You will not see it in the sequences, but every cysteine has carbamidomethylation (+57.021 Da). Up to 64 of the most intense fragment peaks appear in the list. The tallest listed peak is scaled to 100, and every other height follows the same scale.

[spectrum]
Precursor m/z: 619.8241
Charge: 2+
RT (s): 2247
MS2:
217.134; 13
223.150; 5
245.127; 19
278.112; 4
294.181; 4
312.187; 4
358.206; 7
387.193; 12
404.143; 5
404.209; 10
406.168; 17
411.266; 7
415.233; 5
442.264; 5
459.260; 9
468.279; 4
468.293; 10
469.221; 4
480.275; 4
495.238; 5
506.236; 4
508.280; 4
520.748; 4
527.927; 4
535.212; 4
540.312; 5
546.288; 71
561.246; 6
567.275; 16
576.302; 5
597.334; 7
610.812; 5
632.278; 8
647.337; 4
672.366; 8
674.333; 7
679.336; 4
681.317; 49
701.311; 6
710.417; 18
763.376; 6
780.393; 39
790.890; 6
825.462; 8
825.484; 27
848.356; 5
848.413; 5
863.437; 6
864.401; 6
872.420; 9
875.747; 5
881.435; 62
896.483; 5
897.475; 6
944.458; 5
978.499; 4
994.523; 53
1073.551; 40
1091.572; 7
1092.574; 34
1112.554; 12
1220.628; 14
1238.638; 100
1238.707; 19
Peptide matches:
- FPLTVNYQEK | 0.99
Modifications: none | Elemental formula: C58H87N13O17 | Theoretical neutral mass: 1237.6343 Da | Error: -0.5 ppm | Matched intensity: 64% | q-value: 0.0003 | From protein: Polyribonucleotide nucleotidyltransferase (pnp, B8GWZ0) | Precursor neutral mass: 1237.634 Da | Cleavage: one end was not made by the enzyme
Peak labels: 1238.64 = parent+, 546.29 = y9++, 881.44 = y7+, 994.52 = y8+, 681.32 = y5+, 1073.55 = y9-H2O+, 780.39 = y6+, 245.13 = b2+, 406.17 = internal NYQ, 567.28 = y4+, 217.13 = a2+, 387.19 = y3-NH3+, 404.21 = y3+, 459.26 = b4+, 672.37 = b6+, 1091.57 = y9+, 358.21 = b3+, 864.40 = y7-NH3+, 863.44 = y7-H2O+, 610.81 = parent-H2O++, 540.31 = b5-H2O+, 278.11 = internal NY, 535.21 = internal NYQE

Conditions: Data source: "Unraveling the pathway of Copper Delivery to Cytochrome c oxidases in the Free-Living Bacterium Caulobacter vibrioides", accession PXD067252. Biological source: Caulobacter vibrioides NA1000. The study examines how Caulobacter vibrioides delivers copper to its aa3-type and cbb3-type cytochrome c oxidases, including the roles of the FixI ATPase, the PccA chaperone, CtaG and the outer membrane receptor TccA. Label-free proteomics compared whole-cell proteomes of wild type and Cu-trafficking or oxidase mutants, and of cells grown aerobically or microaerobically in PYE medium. The sample: strain: NA1000; material: whole cells. The proteins were cleaved with trypsin. These spectra were measured on timsTOF Pro.